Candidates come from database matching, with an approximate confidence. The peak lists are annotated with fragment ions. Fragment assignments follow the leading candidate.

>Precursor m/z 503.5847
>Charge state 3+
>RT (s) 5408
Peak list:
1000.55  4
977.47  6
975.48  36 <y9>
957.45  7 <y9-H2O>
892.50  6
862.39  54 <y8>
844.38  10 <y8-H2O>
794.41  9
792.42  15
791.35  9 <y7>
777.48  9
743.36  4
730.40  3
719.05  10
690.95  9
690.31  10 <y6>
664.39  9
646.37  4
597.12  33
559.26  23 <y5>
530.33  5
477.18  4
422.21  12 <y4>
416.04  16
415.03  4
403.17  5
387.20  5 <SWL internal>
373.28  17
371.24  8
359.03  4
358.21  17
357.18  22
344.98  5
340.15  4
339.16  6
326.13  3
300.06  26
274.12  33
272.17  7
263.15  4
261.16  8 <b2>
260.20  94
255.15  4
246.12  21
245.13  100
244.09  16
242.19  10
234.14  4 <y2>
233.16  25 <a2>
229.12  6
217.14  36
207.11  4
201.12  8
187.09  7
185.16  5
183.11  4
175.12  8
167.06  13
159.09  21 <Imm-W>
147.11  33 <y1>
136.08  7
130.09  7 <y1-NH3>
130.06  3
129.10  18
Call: IFSWLATMHGMSK
Estimated probability: 99%
Mass error: +0.5 ppm
Backbone bonds with an ion: 9 of 12
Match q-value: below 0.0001
Observed mass: 1507.732 Da

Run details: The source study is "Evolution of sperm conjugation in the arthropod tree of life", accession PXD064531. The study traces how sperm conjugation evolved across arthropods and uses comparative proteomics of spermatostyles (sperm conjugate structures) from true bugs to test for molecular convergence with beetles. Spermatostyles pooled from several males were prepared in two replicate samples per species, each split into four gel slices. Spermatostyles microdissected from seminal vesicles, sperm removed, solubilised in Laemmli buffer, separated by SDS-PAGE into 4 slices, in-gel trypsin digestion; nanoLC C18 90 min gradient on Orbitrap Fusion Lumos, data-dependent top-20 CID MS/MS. The sample: organism: Cuerna striata; material: spermatostyles (pooled from several males); extract: SDS-PAGE gel slice, in-gel tryptic digest; fraction: gel slice 2. Protein cleavage by trypsin. Acquired on Orbitrap Fusion Lumos.